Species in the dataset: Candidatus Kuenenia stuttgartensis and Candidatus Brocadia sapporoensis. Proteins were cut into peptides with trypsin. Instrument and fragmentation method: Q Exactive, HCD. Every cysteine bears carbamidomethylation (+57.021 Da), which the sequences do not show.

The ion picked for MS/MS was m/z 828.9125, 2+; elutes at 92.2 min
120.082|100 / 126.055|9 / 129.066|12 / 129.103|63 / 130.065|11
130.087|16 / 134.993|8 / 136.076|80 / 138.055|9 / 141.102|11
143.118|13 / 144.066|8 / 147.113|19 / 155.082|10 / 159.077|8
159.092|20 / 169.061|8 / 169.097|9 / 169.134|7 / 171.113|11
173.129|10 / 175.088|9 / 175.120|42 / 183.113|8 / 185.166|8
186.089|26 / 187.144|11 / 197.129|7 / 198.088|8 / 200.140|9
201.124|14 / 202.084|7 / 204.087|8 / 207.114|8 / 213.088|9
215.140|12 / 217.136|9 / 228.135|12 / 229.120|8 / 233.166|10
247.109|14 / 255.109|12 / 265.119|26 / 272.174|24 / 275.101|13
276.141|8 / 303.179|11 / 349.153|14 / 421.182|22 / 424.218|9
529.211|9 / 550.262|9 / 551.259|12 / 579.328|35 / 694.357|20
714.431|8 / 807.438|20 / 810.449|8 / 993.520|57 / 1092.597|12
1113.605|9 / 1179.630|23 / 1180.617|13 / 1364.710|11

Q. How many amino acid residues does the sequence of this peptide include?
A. Residues: 13.

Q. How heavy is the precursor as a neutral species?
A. The m/z less the proton mass (1.00728), all multiplied by 2, is 1655.810 Da.

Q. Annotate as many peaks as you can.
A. 175.120 = y1+ +R | 303.179 = y2+ +Q | 579.328 = y4+ +YI | 694.357 = y5+ +D | 807.438 = y6+ +L | 993.520 = y7+ +W | 1092.597 = y8+ +V | 1179.630 = y9+ +S | 1364.710 = y11+ +GQ | 275.101 = b2-H2O+ | 265.119 = a2+ | 349.153 = int. YGQ | 136.076 = Imm-Y | 159.092 = Imm-W

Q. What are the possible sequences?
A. EYGQSVWLDYIQR
Match probability: 99%

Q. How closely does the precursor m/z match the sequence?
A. Expected m/z 828.9045; deviation +9.7 ppm.

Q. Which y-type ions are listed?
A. y1, y2, y4, y5, y6, y7, y8, y9 and y11.

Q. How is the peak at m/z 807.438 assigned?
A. mz=807.438; ion=y6+; description=the last 6 residues (LDYIQR), charge 1+

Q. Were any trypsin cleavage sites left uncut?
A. None.